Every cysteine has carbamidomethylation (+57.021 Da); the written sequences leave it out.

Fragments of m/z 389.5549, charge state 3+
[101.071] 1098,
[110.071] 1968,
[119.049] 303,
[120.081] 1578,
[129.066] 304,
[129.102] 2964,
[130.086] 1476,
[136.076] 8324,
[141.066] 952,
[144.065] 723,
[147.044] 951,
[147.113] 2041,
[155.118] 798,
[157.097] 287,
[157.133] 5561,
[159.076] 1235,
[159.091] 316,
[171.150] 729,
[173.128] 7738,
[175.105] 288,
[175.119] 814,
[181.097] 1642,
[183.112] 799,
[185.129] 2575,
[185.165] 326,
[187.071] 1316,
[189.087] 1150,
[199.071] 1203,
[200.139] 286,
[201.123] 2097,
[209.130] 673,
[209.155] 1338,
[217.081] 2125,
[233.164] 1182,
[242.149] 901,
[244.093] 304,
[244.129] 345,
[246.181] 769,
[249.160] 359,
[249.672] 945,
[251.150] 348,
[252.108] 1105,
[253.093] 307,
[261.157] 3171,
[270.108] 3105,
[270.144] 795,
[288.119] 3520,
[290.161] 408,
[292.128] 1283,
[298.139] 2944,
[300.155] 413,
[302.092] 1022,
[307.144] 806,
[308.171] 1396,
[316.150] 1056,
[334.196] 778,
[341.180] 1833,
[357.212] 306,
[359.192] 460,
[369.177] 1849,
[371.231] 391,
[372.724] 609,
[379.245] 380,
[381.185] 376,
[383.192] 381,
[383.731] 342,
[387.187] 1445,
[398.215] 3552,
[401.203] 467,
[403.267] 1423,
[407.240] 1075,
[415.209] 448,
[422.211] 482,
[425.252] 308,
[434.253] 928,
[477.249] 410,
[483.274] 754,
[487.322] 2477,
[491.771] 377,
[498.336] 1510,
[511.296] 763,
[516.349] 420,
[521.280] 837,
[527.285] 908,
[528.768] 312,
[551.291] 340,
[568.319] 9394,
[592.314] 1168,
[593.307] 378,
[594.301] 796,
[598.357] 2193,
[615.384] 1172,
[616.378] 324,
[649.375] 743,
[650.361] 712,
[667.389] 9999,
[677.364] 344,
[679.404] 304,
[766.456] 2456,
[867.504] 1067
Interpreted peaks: 147.113 [y1 +K], 261.157 [y2 +N], 398.215 [y3 +H], 511.296 [y4 +L], 568.319 [y5 +G], 667.389 [y6 +V], 334.196 [y6 2+], 766.456 [y7 +V], 383.731 [y7 2+], 867.504 [y8 +T], 434.253 [y8 2+], 491.771 [y9 2+ +D], 527.285 [y10 2+ +A], 185.129 [b2 +IA], 300.155 [b3 +D], 401.203 [b4 +T], 129.102 [y1-H2O], 130.086 [y1-NH3], 244.129 [y2-NH3], 381.185 [y3-NH3], 551.291 [y5-NH3], 650.361 [y6-NH3], 425.252 [y8-H2O 2+], 383.192 [b4-H2O], 157.133 [a2], 270.108 [internal ADT-H2O], 288.119 [internal ADT], 298.139 [internal DTV-H2O], 308.171 [internal GLH], 316.150 [internal DTV], 357.212 [internal TVVG], 387.187 [internal ADTV], 407.240 [internal VGLH], 110.071 [immonium H]
What it could be:
#1 IADTVVGLHNK, 99%
Elemental formula: C51H87N15O16
Share of listed intensity explained: 49%
Bond coverage: 10 of 10
Observed mass: 1165.643 Da

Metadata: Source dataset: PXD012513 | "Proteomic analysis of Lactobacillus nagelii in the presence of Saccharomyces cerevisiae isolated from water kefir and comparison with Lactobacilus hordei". The sample: organism: Liquorilactobacillus hordei; strain: TMW 1.1822; material: whole culture cells; treatment: none (single culture); time: 10 hour; medium: water kefir medium. The enzyme used for digestion was trypsin. Spectra were acquired by HCD fragmentation; the instrument was Q Exactive HF.